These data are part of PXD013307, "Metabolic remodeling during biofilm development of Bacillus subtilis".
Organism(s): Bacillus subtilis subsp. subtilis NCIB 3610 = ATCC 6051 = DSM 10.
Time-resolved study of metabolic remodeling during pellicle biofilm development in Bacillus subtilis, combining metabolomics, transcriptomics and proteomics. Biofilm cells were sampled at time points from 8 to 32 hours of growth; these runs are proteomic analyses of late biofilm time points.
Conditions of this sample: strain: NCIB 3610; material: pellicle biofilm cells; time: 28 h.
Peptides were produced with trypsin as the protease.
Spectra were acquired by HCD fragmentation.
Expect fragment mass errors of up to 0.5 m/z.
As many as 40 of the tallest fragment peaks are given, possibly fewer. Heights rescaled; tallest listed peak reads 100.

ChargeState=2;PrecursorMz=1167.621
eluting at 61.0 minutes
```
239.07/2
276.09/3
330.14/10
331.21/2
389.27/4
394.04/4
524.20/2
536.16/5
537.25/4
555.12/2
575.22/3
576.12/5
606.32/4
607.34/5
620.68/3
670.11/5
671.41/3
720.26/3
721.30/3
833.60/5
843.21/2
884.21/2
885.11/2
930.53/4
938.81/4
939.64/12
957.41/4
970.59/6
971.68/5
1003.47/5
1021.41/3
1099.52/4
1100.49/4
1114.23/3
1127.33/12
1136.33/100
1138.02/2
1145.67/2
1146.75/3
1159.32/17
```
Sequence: [Gln->pyro-Glu]-QAM[Oxidation]KPDTIHTLEHLLAFTIR (prob. 99%)
PTMs: cyclisation to pyroglutamate on the N-terminus and oxidation on M3
Cleavages seen: 12 of 19
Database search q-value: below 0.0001
Protein match: S-ribosylhomocysteine lyase (luxS, O34667)
Measured neutral mass: 2333.227 Da
What each peak is: y3 (389.27); y4 (536.16); y5 (607.34); y6 (720.26); y7 (833.60); y8 (970.59); y9 (1099.52); b3 (330.14); b5 (555.12); b6 (670.11); b8 (884.21); b9 (1021.41); b9-H2O (1003.47)